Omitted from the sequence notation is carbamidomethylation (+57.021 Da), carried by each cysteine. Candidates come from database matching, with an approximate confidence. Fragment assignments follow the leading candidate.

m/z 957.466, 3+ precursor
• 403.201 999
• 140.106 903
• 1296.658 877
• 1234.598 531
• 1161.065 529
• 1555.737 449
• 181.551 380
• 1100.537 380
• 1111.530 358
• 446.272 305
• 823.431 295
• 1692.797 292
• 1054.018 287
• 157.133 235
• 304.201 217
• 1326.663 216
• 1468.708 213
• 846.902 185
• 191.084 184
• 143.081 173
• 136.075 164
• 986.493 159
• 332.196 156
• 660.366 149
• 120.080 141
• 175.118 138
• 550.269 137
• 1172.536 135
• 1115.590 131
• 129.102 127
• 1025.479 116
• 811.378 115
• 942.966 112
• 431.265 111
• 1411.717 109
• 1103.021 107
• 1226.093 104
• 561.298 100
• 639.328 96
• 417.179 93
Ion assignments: 175.12: y_1 +R; 446.27: y_4 +TAV; 561.30: y_5 +D; 660.37: y_6 +V; 823.43: y_7 +Y; 986.49: y_8 +Y; 1100.54: y_9 +N; 1296.66: y_11 +PV; 1468.71: y_13 +GD; 1555.74: y_14 +S; 1692.80: y_15 +H; 846.90: y_15^2; 1054.02: y_19^2; 1111.53: y_20^2 +D; 1161.07: y_21^2 +V; 1234.60: y_22^2 +F; 1326.66: y_23^2 +K(+56.03); 403.20: b_3 +SMK(+56.03); 550.27: b_4 +F; 1103.02: y_20-NH3^2; 1226.09: y_22-NH3^2; 191.08: a_2; 304.20: int. K(+56.03)F-CO; 332.20: int. K(+56.03)F; 417.18: int. DGLM; 431.27: int. K(+56.03)FV; 120.08: imm F; 136.08: imm Y
Peptide: SMK(+56.03)FVDGLMIHSGDPVNYYVDTAVR (90%)
Molecular formula: C128H196N32O39S2 | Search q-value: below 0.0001 | Protein's organism: Homo sapiens

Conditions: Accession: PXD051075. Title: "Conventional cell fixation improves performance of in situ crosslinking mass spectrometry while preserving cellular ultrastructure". Species in the dataset: Escherichia coli and Homo sapiens. Sample conditions: strain: A549; material: cells; treatment: 4% formaldehyde fixation; dose: 1 mM labeling reagent; time: 30 min labeling; medium: Ham's F-12K with 10% FBS. Proteins were proteolysed with trypsin. MS/MS on Orbitrap Eclipse, fragmentation by HCD.